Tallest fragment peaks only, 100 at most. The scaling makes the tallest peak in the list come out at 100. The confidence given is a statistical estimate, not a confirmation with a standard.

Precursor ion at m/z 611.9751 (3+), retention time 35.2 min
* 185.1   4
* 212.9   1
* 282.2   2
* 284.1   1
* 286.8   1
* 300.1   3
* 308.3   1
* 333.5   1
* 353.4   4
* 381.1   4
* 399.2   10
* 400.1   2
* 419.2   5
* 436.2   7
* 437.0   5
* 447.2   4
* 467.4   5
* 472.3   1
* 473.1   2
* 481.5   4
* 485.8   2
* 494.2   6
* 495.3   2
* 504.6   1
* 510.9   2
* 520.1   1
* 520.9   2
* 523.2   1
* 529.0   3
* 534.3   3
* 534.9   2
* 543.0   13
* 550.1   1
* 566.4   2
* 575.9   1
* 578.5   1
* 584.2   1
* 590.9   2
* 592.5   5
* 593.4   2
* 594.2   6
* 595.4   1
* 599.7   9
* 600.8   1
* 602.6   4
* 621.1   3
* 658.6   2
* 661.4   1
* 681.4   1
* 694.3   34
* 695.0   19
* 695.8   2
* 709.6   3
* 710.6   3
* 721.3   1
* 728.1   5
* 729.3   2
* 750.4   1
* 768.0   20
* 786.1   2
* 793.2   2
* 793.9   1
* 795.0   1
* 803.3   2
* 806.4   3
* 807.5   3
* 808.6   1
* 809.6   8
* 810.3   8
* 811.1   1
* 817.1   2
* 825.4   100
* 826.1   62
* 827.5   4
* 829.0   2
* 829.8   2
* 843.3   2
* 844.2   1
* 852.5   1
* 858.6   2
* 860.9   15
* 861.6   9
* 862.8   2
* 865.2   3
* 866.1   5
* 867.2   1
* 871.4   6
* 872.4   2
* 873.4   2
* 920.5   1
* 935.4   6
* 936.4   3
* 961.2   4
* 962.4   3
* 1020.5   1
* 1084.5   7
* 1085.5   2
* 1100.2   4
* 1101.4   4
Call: LADFFGVPEYSM[+15.9949]SVKK
Chance of being right: 99%
Modifications: oxidation on M12
Formula: C85H128N18O25S
Calculated mass: 1832.9019 Da
Precursor error: +0.9 ppm
Matched intensity: 41%
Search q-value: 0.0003
Order not fixed by the main ion series: E9-K16
Explained peaks: y14^2+ 825.4, y12^2+ 694.3, y13^2+ 768.0, y15^2+ 860.9, y9^2+ 543.0, y9 1084.5, b5 594.2, y8^2+ 494.2, y10^2+ 592.5, b2 185.1, b4 447.2, b3 300.1, y9 isotope 1085.5, b5 isotope 595.4

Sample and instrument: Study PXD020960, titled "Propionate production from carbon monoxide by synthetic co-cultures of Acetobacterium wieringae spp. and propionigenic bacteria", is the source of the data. Organisms in this study: Acetobacterium wieringae and Anaerotignum neopropionicum DSM 3847. Recorded for this sample: strain: Acetobacterium wieringae strain JM + Anaerotignum neopropionicum DSM 3847; material: cell pellet; treatment: carbon monoxide with 20 mM acetate; medium: basal medium with 1 mM formate, 0.1 g/L yeast extract, 20 mM acetate, CO/N2/CO2 (50:30:20) headspace; time: day 4; extract: SDS lysate, in-gel trypsin digest; fraction: gel slice 1. The digest was prepared with trypsin. The mass spectrometer used was LTQ Orbitrap, with CID as the fragmentation method. Fragment m/z values are accurate only to about 0.5.